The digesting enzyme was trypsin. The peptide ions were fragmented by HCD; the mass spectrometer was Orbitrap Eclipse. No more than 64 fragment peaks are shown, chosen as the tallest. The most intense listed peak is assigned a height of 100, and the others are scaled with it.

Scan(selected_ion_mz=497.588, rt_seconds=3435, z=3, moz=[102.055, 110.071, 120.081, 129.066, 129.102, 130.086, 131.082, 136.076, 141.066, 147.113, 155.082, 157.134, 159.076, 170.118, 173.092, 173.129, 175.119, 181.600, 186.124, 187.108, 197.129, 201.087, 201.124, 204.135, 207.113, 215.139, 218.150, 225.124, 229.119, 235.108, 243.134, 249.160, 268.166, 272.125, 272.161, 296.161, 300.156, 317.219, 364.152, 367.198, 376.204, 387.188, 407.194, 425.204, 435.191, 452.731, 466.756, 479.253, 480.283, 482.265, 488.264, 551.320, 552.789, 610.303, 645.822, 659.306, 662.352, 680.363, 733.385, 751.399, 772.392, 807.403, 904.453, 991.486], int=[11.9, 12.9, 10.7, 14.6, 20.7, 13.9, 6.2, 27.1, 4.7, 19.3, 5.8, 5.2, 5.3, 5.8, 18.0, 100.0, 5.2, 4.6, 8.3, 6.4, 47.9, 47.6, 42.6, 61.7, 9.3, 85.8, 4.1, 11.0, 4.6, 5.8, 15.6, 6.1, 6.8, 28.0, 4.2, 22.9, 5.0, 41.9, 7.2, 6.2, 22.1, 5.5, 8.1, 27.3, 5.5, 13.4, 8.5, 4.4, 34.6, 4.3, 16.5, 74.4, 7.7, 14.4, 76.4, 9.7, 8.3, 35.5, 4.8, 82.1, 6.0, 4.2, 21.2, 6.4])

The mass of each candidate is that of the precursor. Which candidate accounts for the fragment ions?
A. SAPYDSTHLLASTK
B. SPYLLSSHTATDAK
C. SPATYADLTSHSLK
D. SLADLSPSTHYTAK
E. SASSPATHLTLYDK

D, that is, SLADLSPSTHYTAK.

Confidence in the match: very high, 99%
Annotation: {"110.071": "Imm-H", "129.102": "y1-H2O", "130.086": "y1-NH3", "136.076": "Imm-Y", "147.113": "y1", "173.129": "a2", "201.124": "b2", "218.150": "y2", "272.125": "internal-SPS", "272.161": "b3", "300.156": "internal-LAD", "387.188": "b4", "452.731": "y8 2+", "482.265": "y4", "552.789": "y10 2+", "610.303": "y11 2+", "645.822": "y12 2+", "807.403": "y7", "904.453": "y8", "991.486": "y9"}